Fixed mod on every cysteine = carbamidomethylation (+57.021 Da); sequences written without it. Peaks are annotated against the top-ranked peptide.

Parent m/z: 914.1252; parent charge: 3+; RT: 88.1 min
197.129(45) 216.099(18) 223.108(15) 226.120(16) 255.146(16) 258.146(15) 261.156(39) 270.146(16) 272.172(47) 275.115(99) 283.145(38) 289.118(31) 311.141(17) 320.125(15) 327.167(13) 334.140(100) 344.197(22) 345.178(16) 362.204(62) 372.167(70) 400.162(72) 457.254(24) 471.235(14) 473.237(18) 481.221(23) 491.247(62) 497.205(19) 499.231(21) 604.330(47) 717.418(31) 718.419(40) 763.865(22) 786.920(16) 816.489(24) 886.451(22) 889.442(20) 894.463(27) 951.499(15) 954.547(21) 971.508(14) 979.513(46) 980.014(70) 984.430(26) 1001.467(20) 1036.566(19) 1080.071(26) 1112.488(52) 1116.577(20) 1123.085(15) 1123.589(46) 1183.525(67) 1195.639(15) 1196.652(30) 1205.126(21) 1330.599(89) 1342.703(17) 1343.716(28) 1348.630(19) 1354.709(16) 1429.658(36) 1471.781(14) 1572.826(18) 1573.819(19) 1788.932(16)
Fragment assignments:
261.156,y2+
362.204,y3+
491.247,y4+
604.330,y5+
717.418,y6+
816.489,y7+
1195.639,y10+
1342.703,y11+
334.140,b3+
497.205,b4+
344.197,y3-H2O+
345.178,y3-NH3+
473.237,y4-H2O+
258.146,internal SLG
1343.716,y11+ isotope
Proposed sequence: DAFYSSLGLNTTQFNQHVIIETNK [high, 90%]
Modifications: none | Theoretical neutral mass: 2739.3504 Da | Precursor mass error: +1.2 ppm | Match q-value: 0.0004 | Observed mass: 2739.354 Da

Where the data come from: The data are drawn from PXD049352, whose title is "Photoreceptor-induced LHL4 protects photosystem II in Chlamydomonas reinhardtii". The analysed material came from Chlamydomonas reinhardtii. Peptides were generated by digestion with trypsin. The instrument was Orbitrap Exploris 480.